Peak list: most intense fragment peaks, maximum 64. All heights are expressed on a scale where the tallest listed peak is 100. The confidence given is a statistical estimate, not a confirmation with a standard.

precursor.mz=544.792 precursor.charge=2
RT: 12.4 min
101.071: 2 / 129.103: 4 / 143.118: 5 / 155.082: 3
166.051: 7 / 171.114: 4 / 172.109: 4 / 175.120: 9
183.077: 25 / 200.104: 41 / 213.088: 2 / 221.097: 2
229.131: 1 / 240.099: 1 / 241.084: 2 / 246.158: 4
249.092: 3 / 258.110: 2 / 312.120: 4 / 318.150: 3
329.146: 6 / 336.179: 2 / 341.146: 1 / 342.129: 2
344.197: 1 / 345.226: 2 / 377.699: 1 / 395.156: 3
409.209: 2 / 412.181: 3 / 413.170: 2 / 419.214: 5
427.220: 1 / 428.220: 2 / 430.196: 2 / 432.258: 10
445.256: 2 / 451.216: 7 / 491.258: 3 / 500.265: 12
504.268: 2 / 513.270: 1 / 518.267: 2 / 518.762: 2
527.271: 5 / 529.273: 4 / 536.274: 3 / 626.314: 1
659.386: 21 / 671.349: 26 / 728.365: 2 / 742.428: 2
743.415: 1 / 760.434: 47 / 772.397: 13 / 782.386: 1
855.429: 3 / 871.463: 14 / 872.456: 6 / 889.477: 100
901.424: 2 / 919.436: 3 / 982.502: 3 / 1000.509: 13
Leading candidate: AQETINSVAR, near certain
Molecular formula: C44H77N15O17
Calculated monoisotopic mass: 1087.5622 Da
Matched intensity: 72%
Cleavages seen: 7 of 9
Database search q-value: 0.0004
Precursor neutral mass: 1087.569 Da
Order not fixed by the main ion series: A1-Q2, I5-N6
Ions assigned:
101.071: 2 "imm(Q)" / 129.103: 4 "none" / 143.118: 5 "none" / 155.082: 3 "none"
166.051: 7 "none" / 171.114: 4 "none" / 172.109: 4 "a2" / 175.120: 9 "y1"
183.077: 25 "b2-NH3" / 200.104: 41 "b2" / 213.088: 2 "none" / 221.097: 2 "none"
229.131: 1 "y2-NH3" / 240.099: 1 "internal-QE-H2O" / 241.084: 2 "none" / 246.158: 4 "y2"
249.092: 3 "none" / 258.110: 2 "internal-QE" / 312.120: 4 "b3-NH3" / 318.150: 3 "none"
329.146: 6 "b3" / 336.179: 2 "none" / 341.146: 1 "none" / 342.129: 2 "none"
344.197: 1 "none" / 345.226: 2 "y3" / 377.699: 1 "none" / 395.156: 3 "none"
409.209: 2 "none" / 412.181: 3 "b4-H2O" / 413.170: 2 "b4-NH3" / 419.214: 5 "none"
427.220: 1 "none" / 428.220: 2 "none" / 430.196: 2 "b4" / 432.258: 10 "y4"
445.256: 2 "none" / 451.216: 7 "none" / 491.258: 3 "none" / 500.265: 12 "y9-H2O++"
504.268: 2 "none" / 513.270: 1 "none" / 518.267: 2 "none" / 518.762: 2 "none"
527.271: 5 "none" / 529.273: 4 "y5-NH3" / 536.274: 3 "p-NH3++" / 626.314: 1 "none"
659.386: 21 "y6" / 671.349: 26 "none" / 728.365: 2 "none" / 742.428: 2 "y7-H2O"
743.415: 1 "y7-NH3" / 760.434: 47 "y7" / 772.397: 13 "none" / 782.386: 1 "none"
855.429: 3 "none" / 871.463: 14 "y8-H2O" / 872.456: 6 "y8-NH3" / 889.477: 100 "y8"
901.424: 2 "none" / 919.436: 3 "none" / 982.502: 3 "none" / 1000.509: 13 "y9-NH3"
Likely interfering peptide: GLM(ox)TPEQAAR (2+, m/z 545.27): 171.114 [b2], 318.150 [b3], 445.256 [y4], 671.349 [y6], 772.397 [y7], 919.436 [y8]

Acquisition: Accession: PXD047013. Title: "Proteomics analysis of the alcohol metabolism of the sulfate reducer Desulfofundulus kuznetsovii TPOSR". The material is from Desulfofundulus sp. TPOSR. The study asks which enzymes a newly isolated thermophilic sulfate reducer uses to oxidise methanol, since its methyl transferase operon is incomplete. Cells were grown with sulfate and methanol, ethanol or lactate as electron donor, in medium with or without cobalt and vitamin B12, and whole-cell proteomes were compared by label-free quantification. Experimental condition: strain: TPOSR (DSM 110707); genome: GCF_011393055.1; material: cells; treatment: lactate (20 mM) as electron donor; time: mid-exponential phase. The proteins underwent trypsin digestion. Tandem mass spectra were obtained on Orbitrap Exploris 480 by means of HCD fragmentation.